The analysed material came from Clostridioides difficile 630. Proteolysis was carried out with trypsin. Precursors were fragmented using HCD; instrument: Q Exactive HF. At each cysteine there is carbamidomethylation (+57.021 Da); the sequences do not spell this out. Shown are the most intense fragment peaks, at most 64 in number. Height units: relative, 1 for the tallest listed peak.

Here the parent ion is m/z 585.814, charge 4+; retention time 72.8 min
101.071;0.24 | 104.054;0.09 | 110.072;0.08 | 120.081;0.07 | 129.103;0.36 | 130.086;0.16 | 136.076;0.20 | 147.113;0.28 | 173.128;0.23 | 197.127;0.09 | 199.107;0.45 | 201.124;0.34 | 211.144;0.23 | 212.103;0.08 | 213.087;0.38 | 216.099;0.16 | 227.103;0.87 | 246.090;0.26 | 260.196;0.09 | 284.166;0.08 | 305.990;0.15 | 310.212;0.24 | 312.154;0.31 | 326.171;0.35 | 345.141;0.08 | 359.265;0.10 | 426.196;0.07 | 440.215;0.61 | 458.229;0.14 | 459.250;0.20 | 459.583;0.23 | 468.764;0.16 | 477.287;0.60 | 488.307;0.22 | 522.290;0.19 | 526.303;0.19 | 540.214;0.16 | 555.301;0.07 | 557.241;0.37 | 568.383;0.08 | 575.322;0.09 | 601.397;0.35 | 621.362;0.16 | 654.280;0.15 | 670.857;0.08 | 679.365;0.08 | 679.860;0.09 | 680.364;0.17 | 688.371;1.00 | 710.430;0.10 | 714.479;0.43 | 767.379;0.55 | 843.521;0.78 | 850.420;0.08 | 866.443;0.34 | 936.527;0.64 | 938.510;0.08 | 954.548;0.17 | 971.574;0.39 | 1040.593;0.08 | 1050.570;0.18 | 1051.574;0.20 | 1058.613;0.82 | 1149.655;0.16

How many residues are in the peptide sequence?
21 residues.

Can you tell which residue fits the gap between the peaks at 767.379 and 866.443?
A residue mass of 99.068, that of valine (V), matches the observed gap of 99.064.

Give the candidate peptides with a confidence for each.
MNPDVPLVVPEVNPEAIKNHK (99%)

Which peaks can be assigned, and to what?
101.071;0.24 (?) | 104.054;0.09 (imm(M)) | 110.072;0.08 (imm(H)) | 120.081;0.07 (?) | 129.103;0.36 (y1-H2O) | 130.086;0.16 (y1-NH3) | 136.076;0.20 (?) | 147.113;0.28 (y1) | 173.128;0.23 (?) | 197.127;0.09 (?) | 199.107;0.45 (?) | 201.124;0.34 (?) | 211.144;0.23 (?) | 212.103;0.08 (?) | 213.087;0.38 (?) | 216.099;0.16 (?) | 227.103;0.87 (?) | 246.090;0.26 (b2) | 260.196;0.09 (?) | 284.166;0.08 (?) | 305.990;0.15 (?) | 310.212;0.24 (internal VPL) | 312.154;0.31 (internal PDV) | 326.171;0.35 (internal VPE) | 345.141;0.08 (?) | 359.265;0.10 (?) | 426.196;0.07 (internal NPDV) | 440.215;0.61 (internal PEVN) | 458.229;0.14 (?) | 459.250;0.20 (y12+++) | 459.583;0.23 (y12+++ isotope) | 468.764;0.16 (y8++) | 477.287;0.60 (?) | 488.307;0.22 (?) | 522.290;0.19 (internal PDVPL) | 526.303;0.19 (y4) | 540.214;0.16 (b5-NH3) | 555.301;0.07 (?) | 557.241;0.37 (b5) | 568.383;0.08 (?) | 575.322;0.09 (y10++) | 601.397;0.35 (?) | 621.362;0.16 (internal PDVPLV) | 654.280;0.15 (?) | 670.857;0.08 (?) | 679.365;0.08 (y12-H2O++) | 679.860;0.09 (y12-NH3++) | 680.364;0.17 (?) | 688.371;1.00 (y12++) | 710.430;0.10 (y6) | 714.479;0.43 (?) | 767.379;0.55 (b7) | 843.521;0.78 (?) | 850.420;0.08 (?) | 866.443;0.34 (b8) | 936.527;0.64 (y8) | 938.510;0.08 (?) | 954.548;0.17 (?) | 971.574;0.39 (?) | 1040.593;0.08 (?) | 1050.570;0.18 (y9) | 1051.574;0.20 (y9 isotope) | 1058.613;0.82 (?) | 1149.655;0.16 (?)

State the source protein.
Aspartate-semialdehyde dehydrogenase (asd, Q17ZW9), residues 103 to 123.

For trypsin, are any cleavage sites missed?
1 missed, following K18.

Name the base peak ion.
The annotation at m/z 688.371 is y12++, which stands for the last 12 residues (PEVNPEAIKNHK), charge 2+.

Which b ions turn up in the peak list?
b2, b5, b7 and b8.